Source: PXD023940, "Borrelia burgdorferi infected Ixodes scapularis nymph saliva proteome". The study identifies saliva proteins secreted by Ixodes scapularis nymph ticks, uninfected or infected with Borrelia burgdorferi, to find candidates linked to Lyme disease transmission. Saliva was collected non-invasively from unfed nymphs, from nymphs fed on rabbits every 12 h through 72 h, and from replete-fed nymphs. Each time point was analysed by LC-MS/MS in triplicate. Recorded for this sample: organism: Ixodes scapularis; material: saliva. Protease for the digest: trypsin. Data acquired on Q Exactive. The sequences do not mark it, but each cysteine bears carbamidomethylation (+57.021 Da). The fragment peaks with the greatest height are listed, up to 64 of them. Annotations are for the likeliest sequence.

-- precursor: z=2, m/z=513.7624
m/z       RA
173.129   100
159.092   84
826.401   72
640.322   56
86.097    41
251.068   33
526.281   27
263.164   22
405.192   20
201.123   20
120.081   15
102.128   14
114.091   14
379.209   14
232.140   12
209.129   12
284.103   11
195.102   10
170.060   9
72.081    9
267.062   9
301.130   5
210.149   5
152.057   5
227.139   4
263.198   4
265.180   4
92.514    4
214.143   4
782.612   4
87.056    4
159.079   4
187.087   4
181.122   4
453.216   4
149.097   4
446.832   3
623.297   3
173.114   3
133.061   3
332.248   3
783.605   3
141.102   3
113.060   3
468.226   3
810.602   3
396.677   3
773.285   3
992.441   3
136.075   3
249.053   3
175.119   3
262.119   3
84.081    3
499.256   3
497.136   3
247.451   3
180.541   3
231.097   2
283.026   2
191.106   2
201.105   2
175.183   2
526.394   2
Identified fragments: y1+ 175.119; y2+ 232.140; y3+ 379.209; y4+ 526.281; y5+ 640.322; y6+ 826.401; b2+ 201.123; y5-NH3+ 623.297; y6-NH3++ 405.192; a2+ 173.129; internal NF 262.119; internal WN 301.130; immonium L/I 86.097; immonium N 87.056; immonium F 120.081; immonium W 159.092
Proposed sequence: SLWNFFGR - high
Elemental formula: C50H67N13O11 | Share of listed intensity explained: 64% | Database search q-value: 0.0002 | Neutral mass: 1025.510 Da | Residues whose order the peaks leave open: S1-L2